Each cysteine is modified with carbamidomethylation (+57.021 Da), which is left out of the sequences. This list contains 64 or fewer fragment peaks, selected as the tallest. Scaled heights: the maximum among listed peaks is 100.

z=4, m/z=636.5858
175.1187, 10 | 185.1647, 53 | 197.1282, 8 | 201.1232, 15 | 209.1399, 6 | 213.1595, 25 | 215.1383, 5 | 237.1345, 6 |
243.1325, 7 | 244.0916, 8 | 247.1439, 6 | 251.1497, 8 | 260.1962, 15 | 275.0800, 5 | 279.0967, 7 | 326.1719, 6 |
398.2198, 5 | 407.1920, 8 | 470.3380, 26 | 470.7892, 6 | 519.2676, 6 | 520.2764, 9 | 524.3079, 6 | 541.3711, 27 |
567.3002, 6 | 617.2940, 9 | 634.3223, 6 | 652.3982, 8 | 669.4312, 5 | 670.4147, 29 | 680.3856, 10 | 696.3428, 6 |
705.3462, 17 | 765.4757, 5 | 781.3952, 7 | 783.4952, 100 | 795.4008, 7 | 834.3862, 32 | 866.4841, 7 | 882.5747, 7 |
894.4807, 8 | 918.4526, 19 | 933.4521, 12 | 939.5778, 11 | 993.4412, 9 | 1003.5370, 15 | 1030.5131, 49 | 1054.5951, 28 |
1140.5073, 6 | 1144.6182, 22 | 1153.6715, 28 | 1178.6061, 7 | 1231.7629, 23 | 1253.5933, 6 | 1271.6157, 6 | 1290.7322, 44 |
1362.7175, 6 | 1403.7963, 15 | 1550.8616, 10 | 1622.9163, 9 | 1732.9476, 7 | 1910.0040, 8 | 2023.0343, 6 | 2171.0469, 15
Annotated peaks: 260.1962 = y2, 398.2198 = int(FLH), 407.1920 = b3, 520.2764 = b4, 617.2940 = b5-NH3, 634.3223 = b5, 652.3982 = y7-NH3, 669.4312 = y7, 866.4841 = y16-H2O++, 939.5778 = y9, 993.4412 = b8, 1003.5370 = y18-H2O++, 1054.5951 = y10, 1140.5073 = b9, 1153.6715 = y11, 1253.5933 = b10, 1290.7322 = y12, 1403.7963 = y13, 1550.8616 = y14, 1732.9476 = y16-NH3, 1910.0040 = y17, 2171.0469 = b19
Ranking:
1. KYDINCQAFLHVDNRPGAALLK: 99%
Mods: only the fixed ones
Share of listed intensity explained: 30%
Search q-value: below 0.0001
Source protein: Smp_202690 (A0A3Q0KV25)
Protein positions: 90-111
Precursor neutral mass: 2542.314 Da
Order taken from the database: K1-D3, C6-A8, N14-R15, P16-A19, L21-K22

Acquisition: Source organism: Schistosoma mansoni. Sample details: material: male posterior third (back end); time: adult, 45 days after mouse infection; sex: male. Digestion of the proteins employed trypsin.